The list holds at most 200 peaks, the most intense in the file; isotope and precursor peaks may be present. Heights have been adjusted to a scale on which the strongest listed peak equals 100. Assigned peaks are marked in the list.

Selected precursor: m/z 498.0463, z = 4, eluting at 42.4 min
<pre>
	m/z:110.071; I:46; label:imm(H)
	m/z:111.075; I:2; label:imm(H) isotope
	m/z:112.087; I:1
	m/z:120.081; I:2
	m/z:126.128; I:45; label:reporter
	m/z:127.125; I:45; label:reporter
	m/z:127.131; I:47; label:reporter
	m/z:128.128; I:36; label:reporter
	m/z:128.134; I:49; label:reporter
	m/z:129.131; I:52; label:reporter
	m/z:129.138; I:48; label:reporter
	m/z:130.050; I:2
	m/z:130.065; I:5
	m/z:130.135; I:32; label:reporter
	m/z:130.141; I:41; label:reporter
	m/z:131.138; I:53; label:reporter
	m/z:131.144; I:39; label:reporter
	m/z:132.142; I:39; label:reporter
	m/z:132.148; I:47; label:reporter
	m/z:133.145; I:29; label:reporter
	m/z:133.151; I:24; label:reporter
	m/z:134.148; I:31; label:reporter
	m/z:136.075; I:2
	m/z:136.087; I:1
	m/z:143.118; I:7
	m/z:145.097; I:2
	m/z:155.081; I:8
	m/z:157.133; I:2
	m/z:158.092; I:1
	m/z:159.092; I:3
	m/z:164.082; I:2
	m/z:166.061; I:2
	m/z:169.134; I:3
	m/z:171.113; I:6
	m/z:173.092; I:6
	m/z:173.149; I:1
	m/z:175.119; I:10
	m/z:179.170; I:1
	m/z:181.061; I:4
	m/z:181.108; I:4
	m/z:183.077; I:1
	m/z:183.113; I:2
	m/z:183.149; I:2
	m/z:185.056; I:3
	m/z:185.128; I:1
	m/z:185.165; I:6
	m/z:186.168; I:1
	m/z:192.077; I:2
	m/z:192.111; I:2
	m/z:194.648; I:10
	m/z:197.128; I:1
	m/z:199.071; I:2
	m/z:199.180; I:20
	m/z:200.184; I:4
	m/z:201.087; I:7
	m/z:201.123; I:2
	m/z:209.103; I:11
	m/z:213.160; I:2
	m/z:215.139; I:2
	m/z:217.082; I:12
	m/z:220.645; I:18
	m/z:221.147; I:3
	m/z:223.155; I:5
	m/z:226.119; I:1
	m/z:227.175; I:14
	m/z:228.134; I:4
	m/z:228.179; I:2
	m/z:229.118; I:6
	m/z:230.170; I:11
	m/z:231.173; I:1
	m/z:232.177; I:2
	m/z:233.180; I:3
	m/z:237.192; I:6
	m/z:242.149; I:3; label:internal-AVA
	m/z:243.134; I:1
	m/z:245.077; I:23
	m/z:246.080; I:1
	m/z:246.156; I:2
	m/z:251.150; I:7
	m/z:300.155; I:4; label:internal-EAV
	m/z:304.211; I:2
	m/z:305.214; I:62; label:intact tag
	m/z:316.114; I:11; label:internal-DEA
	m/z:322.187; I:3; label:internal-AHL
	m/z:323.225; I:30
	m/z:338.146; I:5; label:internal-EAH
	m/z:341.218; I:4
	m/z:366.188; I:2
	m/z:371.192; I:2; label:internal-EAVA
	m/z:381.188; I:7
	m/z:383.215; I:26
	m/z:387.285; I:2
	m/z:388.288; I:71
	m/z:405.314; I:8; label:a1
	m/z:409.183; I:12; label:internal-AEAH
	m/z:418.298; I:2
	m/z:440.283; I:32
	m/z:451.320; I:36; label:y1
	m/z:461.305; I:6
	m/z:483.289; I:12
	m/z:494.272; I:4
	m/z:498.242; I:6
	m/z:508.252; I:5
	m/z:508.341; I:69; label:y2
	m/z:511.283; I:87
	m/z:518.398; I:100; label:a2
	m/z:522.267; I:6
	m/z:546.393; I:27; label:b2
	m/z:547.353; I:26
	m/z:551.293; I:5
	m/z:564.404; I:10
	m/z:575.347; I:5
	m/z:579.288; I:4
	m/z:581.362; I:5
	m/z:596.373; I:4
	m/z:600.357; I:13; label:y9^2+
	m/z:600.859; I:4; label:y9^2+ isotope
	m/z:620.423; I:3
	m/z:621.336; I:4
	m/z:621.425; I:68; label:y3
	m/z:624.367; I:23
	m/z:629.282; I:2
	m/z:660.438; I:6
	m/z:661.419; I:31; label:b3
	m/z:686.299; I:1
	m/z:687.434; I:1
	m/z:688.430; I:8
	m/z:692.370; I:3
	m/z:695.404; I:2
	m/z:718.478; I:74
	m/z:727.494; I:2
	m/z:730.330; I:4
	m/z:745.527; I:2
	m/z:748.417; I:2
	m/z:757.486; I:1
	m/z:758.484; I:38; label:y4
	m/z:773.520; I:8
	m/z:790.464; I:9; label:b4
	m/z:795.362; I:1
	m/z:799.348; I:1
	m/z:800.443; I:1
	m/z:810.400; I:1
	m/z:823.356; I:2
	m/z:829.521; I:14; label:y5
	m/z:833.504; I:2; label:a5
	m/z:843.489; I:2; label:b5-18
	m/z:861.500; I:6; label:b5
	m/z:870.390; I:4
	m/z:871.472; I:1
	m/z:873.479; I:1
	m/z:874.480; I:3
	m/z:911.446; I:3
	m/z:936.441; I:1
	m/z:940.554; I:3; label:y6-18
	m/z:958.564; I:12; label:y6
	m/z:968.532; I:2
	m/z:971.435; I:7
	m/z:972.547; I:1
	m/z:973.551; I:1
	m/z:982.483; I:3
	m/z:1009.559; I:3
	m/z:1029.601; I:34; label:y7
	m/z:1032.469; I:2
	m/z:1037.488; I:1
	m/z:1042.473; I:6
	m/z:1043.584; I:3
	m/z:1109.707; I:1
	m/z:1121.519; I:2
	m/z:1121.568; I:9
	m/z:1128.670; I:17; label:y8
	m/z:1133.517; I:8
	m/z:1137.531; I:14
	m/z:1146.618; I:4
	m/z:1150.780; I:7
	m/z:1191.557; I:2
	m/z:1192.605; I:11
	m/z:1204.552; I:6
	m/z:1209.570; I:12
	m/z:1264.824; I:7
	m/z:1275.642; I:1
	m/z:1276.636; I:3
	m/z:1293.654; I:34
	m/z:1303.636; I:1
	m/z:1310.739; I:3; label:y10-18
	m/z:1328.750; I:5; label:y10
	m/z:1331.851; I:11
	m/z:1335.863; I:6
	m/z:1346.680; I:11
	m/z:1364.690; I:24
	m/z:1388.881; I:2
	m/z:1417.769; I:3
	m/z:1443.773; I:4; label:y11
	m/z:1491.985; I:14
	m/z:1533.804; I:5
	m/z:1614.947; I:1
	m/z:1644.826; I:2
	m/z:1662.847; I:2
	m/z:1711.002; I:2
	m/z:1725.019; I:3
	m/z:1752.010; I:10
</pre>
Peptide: K[+304.2071]LDEAVAEAHLGK[+304.2071] (0.90); else [+304.2071]-KLDEAVAEAHLGK[+304.2071] (0.10)
The doubt is over which residue is modified.
Mods: a TMTpro tag on K1 and a TMTpro tag on K13
Chemical formula: C76[13C]14H151N19[15N]4O26
Precursor error: +0.5 ppm
Explained intensity: 55%
Cleavages seen: 11 of 12
Precursor neutral mass: 1988.156 Da

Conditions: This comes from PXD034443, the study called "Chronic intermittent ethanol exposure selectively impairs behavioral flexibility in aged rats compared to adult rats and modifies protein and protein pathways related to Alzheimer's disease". Source species: Rattus norvegicus. Sample conditions: material: hippocampus; time: young adult (8 weeks old at start); tmt mix: ethanol gavage and water gavage rats; fraction: 20. Digestion was done with trypsin. Analysis was carried out on Q Exactive HF.